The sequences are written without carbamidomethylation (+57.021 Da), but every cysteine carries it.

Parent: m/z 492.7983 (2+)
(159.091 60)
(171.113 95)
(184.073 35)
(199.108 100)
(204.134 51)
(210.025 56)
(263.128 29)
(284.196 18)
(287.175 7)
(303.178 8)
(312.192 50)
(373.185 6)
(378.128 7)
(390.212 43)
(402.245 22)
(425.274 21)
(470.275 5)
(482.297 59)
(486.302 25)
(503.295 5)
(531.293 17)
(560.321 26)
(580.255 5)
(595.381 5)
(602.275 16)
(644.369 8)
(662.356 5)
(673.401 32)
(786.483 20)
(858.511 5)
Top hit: no peptide assigned
Neutral mass: 983.582 Da

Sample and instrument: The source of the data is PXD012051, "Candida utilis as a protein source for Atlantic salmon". Sample source (organism): Salmo salar. Experimental condition: material: blood plasma. Protease for the digest: trypsin. Recorded on Q Exactive.